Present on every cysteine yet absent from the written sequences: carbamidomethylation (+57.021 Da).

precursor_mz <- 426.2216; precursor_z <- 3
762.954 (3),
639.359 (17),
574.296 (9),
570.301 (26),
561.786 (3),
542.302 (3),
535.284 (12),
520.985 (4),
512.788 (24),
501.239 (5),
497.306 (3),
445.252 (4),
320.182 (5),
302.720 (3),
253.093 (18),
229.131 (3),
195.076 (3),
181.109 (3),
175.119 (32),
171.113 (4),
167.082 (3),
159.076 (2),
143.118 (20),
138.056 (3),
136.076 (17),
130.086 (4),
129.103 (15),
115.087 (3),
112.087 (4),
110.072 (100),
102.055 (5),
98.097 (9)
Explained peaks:
175.119: y1 +R
445.252: y5
542.302: y6 +P
639.359: y7 +P
320.182: y7++
512.788: y11++
570.301: y12++ +D
253.093: b2 +HD
229.131: y2-NH3
561.786: y12-NH3++
159.076: internal AS
110.072: imm(H)
112.087: imm(R-NH3)
Top hit: HDASARPPAGAAR (near certain, 99%)
PTMs: none; Backbone bonds with an ion: 6 of 12; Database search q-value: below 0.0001; From protein: Protein kinase domain protein (MXAN_2077, Q1DAL7); Position in protein: 24-36; Organism: Myxococcus xanthus; Order taken from the database: A3-R6, A9-A12

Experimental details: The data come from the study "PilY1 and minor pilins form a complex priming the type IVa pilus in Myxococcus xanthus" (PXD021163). Source species: Myxococcus xanthus DK 1622. Cells lysed in 2% SLS at 95 °C, reduced (TCEP), alkylated (iodoacetamide), acetone precipitated, trypsin digested, C18 desalted; nanoLC C18 120 min gradient on Q Exactive Plus, data-dependent MS/MS, label-free quantification (iBAQ). Sample conditions: strain: DK1622 derivative. Digestion enzyme: trypsin.